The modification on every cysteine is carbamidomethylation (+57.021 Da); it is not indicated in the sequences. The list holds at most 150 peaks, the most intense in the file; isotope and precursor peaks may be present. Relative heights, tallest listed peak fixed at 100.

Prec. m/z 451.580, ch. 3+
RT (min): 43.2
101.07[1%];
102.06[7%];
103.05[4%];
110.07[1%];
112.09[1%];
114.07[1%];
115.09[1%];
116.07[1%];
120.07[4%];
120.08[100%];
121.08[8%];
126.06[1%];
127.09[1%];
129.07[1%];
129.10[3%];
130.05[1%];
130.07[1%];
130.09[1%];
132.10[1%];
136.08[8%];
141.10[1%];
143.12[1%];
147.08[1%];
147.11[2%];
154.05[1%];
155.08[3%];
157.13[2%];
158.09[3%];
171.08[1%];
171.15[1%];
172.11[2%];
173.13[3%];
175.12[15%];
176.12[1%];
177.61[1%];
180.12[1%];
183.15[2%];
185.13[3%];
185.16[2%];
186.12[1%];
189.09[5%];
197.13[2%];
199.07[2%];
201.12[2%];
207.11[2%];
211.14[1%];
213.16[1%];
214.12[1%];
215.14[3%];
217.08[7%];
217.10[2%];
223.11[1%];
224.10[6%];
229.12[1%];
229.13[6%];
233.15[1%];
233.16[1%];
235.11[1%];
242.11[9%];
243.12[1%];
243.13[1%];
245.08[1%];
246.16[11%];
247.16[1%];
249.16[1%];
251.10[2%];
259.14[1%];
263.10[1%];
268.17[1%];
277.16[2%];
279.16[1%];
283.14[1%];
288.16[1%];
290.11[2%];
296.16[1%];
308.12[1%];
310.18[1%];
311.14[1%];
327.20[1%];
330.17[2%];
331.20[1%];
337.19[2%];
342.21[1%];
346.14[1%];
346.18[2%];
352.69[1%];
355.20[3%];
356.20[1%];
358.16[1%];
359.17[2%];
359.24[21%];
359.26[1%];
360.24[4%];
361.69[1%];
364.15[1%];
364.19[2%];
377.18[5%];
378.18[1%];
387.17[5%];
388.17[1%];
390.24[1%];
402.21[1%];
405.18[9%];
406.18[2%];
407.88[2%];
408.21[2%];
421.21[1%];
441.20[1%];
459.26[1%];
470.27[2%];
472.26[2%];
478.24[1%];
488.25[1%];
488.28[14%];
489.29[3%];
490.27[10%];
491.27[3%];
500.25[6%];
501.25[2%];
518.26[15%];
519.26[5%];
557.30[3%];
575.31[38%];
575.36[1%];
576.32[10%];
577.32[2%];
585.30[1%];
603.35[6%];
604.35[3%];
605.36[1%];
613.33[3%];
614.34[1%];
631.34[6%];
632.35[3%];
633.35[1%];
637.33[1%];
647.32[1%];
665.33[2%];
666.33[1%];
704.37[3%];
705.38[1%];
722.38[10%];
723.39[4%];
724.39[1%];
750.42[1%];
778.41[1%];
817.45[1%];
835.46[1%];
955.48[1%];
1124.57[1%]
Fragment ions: [(175.12, "y1"), (246.16, "y2"), (359.24, "y3"), (180.12, "y3 2+"), (488.28, "y4"), (575.31, "y5"), (288.16, "y5 2+"), (722.38, "y6"), (361.69, "y6 2+"), (835.46, "y7"), (211.14, "b2"), (268.17, "b3"), (355.20, "b4"), (518.26, "b5"), (631.34, "b6"), (778.41, "b7"), (158.09, "y1-NH3"), (229.13, "y2-NH3"), (342.21, "y3-NH3"), (470.27, "y4-H2O"), (557.30, "y5-H2O"), (279.16, "y5-H2O 2+"), (704.37, "y6-H2O"), (352.69, "y6-H2O 2+"), (817.45, "y7-H2O"), (1124.57, "y10-H2O"), (337.19, "b4-H2O"), (500.25, "b5-H2O"), (613.33, "b6-H2O"), (183.15, "a2"), (327.20, "a4"), (490.27, "a5"), (603.35, "a6"), (750.42, "a7"), (127.09, "int PG-CO"), (155.08, "int PG"), (157.13, "int IA-CO"), (185.13, "int IA"), (189.09, "int SE-CO"), (199.07, "int SE-H2O"), (207.11, "int FS-CO"), (215.14, "int EI-CO"), (217.08, "int SE"), (217.10, "int FS-H2O"), (223.11, "int SY-CO"), (224.10, "int PGS-H2O"), (235.11, "int FS"), (242.11, "int PGS"), (243.13, "int EI"), (249.16, "int YL-CO"), (251.10, "int SY"), (277.16, "int YL"), (290.11, "int GSY-H2O"), (308.12, "int GSY"), (330.17, "int SEI"), (346.14, "int FSE-H2O"), (346.18, "int SYL-H2O"), (364.15, "int FSE"), (364.19, "int SYL"), (405.18, "int PGSY"), (421.21, "int GSYL"), (665.33, "int PGSYLF"), (102.06, "immonium E"), (112.09, "immonium R-NH3"), (120.08, "immonium F"), (136.08, "immonium Y"), (121.08, "immonium F 13C"), (176.12, "y1 13C"), (243.12, "int PGS 13C"), (247.16, "y2 13C"), (356.20, "b4 13C"), (360.24, "y3 13C"), (406.18, "int PGSY 13C"), (489.29, "y4 13C"), (491.27, "a5 13C"), (501.25, "b5-H2O 13C"), (519.26, "b5 13C"), (576.32, "y5 13C"), (577.32, "y5 13C2"), (604.35, "a6 13C"), (605.36, "a6 13C2"), (614.34, "b6-H2O 13C"), (632.35, "b6 13C"), (633.35, "b6 13C2"), (666.33, "int PGSYLF 13C"), (705.38, "y6-H2O 13C"), (723.39, "y6 13C"), (724.39, "y6 13C2")]
Possible sequences:
  LPGSYLFSEIAR (prob. 99%)
Formula: C63H97N15O18
Calculated monoisotopic mass: 1351.7136 Da
Intensity explained: 84%
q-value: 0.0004
Protein: LL-diaminopimelate aminotransferase (dapL, A3DK17)
Observed mass: 1351.718 Da
Stretches of unproven order: L1-P2

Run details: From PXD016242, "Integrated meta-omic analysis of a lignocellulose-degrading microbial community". Recorded for this sample: organism: SEM1b microbial consortium (Ruminiclostridium thermocellum, Coprothermobacter proteolyticus, Methanothermobacter thermautotrophicus and others); material: cells from culture; medium: spruce cellulose medium; time: 38 h. Peptides were produced with trypsin as the protease. The instrument was Q Exactive, and the fragmentation method was HCD.